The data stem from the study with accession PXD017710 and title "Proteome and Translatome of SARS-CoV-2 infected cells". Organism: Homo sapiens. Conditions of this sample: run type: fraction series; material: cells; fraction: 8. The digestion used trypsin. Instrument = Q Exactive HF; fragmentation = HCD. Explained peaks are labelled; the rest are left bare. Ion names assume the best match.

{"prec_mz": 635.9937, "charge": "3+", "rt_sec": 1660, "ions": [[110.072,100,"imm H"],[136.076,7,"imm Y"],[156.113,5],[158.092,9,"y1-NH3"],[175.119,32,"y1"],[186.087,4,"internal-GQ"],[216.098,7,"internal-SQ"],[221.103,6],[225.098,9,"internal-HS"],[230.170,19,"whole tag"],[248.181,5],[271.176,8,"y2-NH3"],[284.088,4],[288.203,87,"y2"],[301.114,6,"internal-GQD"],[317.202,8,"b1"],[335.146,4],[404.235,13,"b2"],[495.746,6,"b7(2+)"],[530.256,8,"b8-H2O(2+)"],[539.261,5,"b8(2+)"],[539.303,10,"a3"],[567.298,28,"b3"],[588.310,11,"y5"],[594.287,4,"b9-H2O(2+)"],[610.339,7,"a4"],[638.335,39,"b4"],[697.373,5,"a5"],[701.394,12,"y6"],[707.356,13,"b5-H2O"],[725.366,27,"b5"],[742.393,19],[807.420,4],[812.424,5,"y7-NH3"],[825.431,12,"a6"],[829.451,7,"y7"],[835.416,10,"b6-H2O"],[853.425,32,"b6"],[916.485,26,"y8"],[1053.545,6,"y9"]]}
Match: [+229.1629]-SSYASQHSQLGQDLR
Confidence: 99%
Formula: C77[13C]4H129N24[15N]O28
Intensity explained: 92%
Backbone bonds with an ion: 12 of 14
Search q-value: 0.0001
Protein's organism: Homo sapiens
Precursor neutral mass: 1904.959 Da